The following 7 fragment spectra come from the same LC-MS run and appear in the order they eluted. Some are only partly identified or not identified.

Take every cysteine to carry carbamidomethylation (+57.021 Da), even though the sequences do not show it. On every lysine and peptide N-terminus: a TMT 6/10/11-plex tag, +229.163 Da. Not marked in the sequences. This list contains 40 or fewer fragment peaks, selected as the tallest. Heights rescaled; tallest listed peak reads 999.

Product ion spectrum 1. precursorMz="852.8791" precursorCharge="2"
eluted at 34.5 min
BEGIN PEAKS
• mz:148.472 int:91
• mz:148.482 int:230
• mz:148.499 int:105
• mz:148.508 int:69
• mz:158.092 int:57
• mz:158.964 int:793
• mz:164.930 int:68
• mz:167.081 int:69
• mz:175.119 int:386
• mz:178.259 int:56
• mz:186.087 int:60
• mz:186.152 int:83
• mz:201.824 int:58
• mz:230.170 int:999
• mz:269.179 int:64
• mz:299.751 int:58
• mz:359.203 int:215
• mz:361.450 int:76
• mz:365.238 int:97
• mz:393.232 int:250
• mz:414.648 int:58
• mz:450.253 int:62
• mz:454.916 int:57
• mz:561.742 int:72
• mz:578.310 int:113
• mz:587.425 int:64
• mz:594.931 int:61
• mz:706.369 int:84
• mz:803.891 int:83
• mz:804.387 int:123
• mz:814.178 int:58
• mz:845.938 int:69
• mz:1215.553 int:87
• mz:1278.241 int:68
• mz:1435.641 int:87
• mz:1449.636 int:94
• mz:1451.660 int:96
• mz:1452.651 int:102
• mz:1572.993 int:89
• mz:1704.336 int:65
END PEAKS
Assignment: YGQQGSGSGQS[Phospho]PSR
Confidence: toss-up, 55%
Close rivals: YGQQGS[Phospho]GSGQSPSR (long shot, 20%); YGQQGSGS[Phospho]GQSPSR (long shot, 15%)
Positional isomers that this scan does not fully resolve.
Explained peaks for the first candidate: 158.092: y1-NH3; 175.119: y1; 230.170: intact tag; 359.203: y3; 365.238: a1; 393.232: b1; 450.253: b2; 578.310: b3; 706.369: b4; 803.891: prec-H3PO4++; 804.387: prec-H3PO4++ M+1

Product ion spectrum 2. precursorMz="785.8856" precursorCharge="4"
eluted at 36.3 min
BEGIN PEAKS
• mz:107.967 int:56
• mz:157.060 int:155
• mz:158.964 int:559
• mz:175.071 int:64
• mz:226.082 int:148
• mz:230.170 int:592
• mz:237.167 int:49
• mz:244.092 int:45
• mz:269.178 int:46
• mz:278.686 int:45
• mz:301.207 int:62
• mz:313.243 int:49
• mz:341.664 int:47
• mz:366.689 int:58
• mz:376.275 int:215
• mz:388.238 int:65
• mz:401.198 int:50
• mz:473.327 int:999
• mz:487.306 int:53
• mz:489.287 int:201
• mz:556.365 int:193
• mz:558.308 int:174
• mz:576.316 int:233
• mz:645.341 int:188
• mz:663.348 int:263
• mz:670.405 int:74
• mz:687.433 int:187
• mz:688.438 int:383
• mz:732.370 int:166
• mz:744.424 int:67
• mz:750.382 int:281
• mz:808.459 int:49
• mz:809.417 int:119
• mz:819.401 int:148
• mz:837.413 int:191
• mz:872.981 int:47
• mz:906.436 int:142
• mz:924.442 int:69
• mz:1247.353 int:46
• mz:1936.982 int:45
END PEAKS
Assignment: ASTSSSSSSSSNQQTEKETNT[Phospho]PK
Confidence: near certain, 99%
PTMs: phosphorylation on T21
Formula: C115[13C]12H214N32[15N]3O54P
Theoretical neutral mass: 3139.5127 Da
Explained peaks: 157.060: int(SS-H2O); 175.071: int(SS); 230.170: intact tag; 237.167: y2++; 278.686: y3-H3PO4++; 301.207: b1; 376.275: y1; 388.238: b2; 473.327: y2; 487.306: int(EK); 489.287: b3; 556.365: y3-H3PO4; 558.308: b4-H2O; 576.316: b4; 645.341: b5-H2O; 663.348: b5; 670.405: y4-H3PO4; 732.370: b6-H2O; 744.424: y9-H3PO4++; 750.382: b6; 808.459: y10-H3PO4++; 809.417: a7; 819.401: b7-H2O; 837.413: b7; 906.436: b8-H2O; 924.442: b8

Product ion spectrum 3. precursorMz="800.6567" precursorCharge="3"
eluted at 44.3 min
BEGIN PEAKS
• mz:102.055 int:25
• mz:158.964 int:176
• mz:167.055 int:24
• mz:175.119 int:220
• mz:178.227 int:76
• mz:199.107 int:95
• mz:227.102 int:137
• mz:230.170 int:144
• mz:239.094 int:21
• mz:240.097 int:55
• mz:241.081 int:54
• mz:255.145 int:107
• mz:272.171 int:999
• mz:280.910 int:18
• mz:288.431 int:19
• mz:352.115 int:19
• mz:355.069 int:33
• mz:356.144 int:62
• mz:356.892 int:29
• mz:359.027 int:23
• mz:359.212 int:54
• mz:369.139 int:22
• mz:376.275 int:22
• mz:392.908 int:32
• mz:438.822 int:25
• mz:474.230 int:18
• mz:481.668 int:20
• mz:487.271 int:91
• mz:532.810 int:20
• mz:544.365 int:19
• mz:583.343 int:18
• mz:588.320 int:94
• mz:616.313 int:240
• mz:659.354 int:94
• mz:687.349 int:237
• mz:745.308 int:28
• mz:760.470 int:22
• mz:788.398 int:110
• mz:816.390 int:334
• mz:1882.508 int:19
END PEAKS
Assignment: EQEAEPEEQEEDS[Phospho]SSDPR
Confidence: toss-up, 55%
Close rivals: EQEAEPEEQEEDSS[Phospho]SDPR (toss-up, 45%)
Positional isomers that this scan does not fully resolve.
Explained peaks for the first candidate: 102.055: imm. E; 175.119: y1; 199.107: int(EP-CO); 227.102: int(EP); 230.170: intact tag; 255.145: y2-NH3; 272.171: y2; 356.144: int(EPE); 359.212: b1; 474.230: y4; 487.271: b2; 588.320: a3; 616.313: b3; 659.354: a4; 687.349: b4; 745.308: y7-H3PO4; 788.398: a5; 816.390: b5

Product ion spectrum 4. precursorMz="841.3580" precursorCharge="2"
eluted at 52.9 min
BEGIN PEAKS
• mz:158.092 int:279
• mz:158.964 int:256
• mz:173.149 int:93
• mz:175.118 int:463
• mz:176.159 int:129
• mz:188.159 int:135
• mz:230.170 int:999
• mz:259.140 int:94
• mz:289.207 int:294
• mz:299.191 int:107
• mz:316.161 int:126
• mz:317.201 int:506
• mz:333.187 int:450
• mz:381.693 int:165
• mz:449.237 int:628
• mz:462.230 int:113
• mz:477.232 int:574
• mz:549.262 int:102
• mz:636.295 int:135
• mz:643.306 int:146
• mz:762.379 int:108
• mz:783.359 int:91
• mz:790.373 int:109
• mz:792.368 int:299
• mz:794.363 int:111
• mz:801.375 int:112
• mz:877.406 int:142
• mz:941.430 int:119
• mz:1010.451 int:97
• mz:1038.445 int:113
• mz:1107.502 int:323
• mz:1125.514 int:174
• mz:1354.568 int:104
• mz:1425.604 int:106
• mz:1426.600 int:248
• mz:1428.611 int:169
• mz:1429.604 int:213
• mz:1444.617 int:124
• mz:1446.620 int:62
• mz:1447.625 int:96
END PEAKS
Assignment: SCPS[Phospho]FSASSEGTR
Confidence: near certain, 99%
PTMs: phosphorylation on S4
Formula: C62[13C]4H106N18[15N]O28PS
Theoretical neutral mass: 1680.7018 Da
Explained peaks: 158.092: y1-NH3; 175.118: y1; 230.170: intact tag; 259.140: y2-NH3; 289.207: a1; 316.161: y3-NH3; 317.201: b1; 333.187: y3; 449.237: a2; 462.230: y4; 477.232: b2; 549.262: y5; 636.295: y6; 643.306: b4-H3PO4; 790.373: b5-H3PO4; 792.368: prec-H3PO4++; 794.363: y8; 877.406: b6-H3PO4; 941.430: y9; 1010.451: y10-H3PO4; 1107.502: y11-H3PO4

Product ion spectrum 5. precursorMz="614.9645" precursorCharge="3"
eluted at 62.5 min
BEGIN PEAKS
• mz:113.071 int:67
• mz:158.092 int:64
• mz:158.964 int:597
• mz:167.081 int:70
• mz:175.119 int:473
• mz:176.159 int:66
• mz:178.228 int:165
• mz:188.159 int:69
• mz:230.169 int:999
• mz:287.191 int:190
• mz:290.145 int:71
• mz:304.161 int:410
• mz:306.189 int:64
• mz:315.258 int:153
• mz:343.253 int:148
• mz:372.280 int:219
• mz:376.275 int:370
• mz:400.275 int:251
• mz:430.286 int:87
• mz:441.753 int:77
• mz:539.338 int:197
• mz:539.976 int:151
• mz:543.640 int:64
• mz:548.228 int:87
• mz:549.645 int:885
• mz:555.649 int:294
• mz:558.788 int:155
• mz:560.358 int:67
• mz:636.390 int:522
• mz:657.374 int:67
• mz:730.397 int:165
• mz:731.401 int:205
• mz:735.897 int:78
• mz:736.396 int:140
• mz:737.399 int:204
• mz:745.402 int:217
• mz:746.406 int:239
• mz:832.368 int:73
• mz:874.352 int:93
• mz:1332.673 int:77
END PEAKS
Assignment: LSS[Phospho]SAS[Phospho]REPYK
Confidence: toss-up, 50%
Close rivals: LSSS[Phospho]AS[Phospho]REPYK (toss-up, 40%); LSS[Phospho]S[Phospho]ASREPYK (long shot, 10%)
Positional isomers that this scan does not fully resolve.
Explained peaks for the first candidate: 230.169: intact tag; 315.258: a1; 343.253: b1; 376.275: y1; 430.286: b2; 539.338: y2; 636.390: y3; 657.374: b5-H3PO4

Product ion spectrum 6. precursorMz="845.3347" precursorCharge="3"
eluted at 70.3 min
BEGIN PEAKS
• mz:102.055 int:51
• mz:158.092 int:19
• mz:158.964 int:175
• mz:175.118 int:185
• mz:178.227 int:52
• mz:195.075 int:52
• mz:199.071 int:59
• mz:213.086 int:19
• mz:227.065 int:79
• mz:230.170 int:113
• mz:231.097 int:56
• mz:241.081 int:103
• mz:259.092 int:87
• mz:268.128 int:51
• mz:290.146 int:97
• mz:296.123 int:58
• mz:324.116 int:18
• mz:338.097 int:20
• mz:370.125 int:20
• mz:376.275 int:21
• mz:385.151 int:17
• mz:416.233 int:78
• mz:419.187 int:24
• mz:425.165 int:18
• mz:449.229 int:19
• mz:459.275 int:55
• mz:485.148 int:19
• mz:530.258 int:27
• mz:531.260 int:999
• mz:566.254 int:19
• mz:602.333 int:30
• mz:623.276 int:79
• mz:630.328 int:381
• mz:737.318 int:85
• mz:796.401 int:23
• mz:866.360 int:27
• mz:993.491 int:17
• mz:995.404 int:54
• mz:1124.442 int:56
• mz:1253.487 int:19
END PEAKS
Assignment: GEDVPS[Phospho]EEEEEEENGFEDR
Confidence: near certain, 99%
PTMs: phosphorylation on S6
Formula: C97[13C]4H150N24[15N]O49P
Theoretical neutral mass: 2532.9856 Da
Explained peaks: 102.055: imm. E; 158.092: y1-NH3; 175.118: y1; 230.170: intact tag; 231.097: int(EE-CO); 241.081: int(EE-H2O); 259.092: int(EE); 290.146: y2; 416.233: b2; 419.187: y3; 531.260: b3; 566.254: y4; 602.333: a4; 623.276: y5; 630.328: b4; 737.318: y6; 796.401: b6-H3PO4; 866.360: y7; 995.404: y8; 1124.442: y9; 1253.487: y10

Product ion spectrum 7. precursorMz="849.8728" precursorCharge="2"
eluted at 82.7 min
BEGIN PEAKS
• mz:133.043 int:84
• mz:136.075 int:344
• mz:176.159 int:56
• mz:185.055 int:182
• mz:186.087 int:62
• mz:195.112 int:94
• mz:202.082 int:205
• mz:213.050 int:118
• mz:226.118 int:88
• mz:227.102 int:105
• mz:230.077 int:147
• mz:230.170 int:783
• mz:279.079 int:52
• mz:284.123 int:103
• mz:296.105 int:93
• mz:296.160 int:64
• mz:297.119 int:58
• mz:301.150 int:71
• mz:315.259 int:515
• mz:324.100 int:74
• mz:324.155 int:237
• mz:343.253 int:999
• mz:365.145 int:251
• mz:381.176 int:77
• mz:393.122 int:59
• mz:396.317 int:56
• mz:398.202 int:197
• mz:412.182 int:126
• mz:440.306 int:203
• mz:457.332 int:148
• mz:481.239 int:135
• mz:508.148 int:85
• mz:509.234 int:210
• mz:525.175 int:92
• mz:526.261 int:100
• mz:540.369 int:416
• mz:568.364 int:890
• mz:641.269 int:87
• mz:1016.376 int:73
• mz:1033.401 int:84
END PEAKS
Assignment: LPQPPEGQCYS[Phospho]N
Confidence: very likely, 95%
PTMs: phosphorylation on S11
Formula: C67[13C]4H109N17[15N]O26PS
Theoretical neutral mass: 1697.7323 Da
Explained peaks: 133.043: imm. C(cam); 136.075: imm. Y; 186.087: int(GQ); 195.112: int(PP); 202.082: y2-H3PO4; 226.118: int(PQ); 227.102: int(PE); 230.170: intact tag; 284.123: int(PEG); 296.105: int(CY-CO); 315.259: a1; 324.100: int(CY); 324.155: int(PPE); 343.253: b1; 365.145: y3-H3PO4; 381.176: int(PPEG); 412.182: int(PEGQ); 440.306: b2; 509.234: int(PPEGQ); 525.175: y4-H3PO4; 540.369: a3; 568.364: b3; 1033.401: y9-H3PO4

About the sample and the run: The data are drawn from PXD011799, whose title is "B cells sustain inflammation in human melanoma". The sample originates from Homo sapiens. SDS lysis, FASP tryptic digestion, C18 desalting, TMT 10plex labelling, pooling, off-line high-pH reversed-phase fractionation (12 fractions), TiO2 phosphopeptide enrichment; nanoLC-MS/MS on Orbitrap Fusion Lumos. Sample details: material: EBV-immortalized B cells (peripheral blood and tumor-associated); extract: TiO2 phosphopeptide enrichment; fraction: 9. The protease here was trypsin. Instrument: Orbitrap Fusion Lumos; fragmentation: HCD.